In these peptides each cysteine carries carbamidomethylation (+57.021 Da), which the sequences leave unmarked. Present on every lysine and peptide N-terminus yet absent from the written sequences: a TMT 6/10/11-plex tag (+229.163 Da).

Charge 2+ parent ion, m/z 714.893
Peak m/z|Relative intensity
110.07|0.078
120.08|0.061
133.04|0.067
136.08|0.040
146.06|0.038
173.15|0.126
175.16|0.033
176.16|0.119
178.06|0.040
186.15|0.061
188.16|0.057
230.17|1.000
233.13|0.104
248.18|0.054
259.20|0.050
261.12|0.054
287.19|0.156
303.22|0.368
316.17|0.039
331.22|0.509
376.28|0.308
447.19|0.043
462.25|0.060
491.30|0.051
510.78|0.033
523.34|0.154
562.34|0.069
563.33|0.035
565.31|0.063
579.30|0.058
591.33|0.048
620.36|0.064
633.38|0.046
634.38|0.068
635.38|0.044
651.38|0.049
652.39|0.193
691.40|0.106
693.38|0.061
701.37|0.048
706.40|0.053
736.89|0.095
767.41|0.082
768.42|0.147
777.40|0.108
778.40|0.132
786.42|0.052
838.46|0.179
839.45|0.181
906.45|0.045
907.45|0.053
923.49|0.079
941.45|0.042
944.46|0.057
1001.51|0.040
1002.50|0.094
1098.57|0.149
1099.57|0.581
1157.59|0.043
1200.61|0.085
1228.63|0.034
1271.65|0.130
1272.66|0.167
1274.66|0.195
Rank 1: TPYADEFK
Confidence in the match: near certain, 99%
Formula: C61[13C]8H103N11[15N]2O19; Theoretical neutral mass: 1427.7702 Da; Bonds covered: 7 of 7; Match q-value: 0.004; Protein's organism: Homo sapiens; Cleavage: one end was not made by the enzyme; Residues whose order the peaks leave open: none
Identified fragments: [(120.08, "imm. F"), (136.08, "imm. Y"), (230.17, "tag ion"), (303.22, "a1"), (331.22, "b1"), (376.28, "y1"), (447.19, "int PYAD"), (523.34, "y2"), (563.33, "a3"), (591.33, "b3"), (634.38, "y3-H2O"), (652.39, "y3"), (767.41, "y4"), (777.40, "b5"), (838.46, "y5"), (906.45, "b6"), (1001.51, "y6"), (1098.57, "y7")]

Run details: The sample is from Homo sapiens. Experimental condition: material: vitreous humor. Digest: trypsin. The instrument in this experiment was Orbitrap Exploris 480; ions were fragmented by HCD.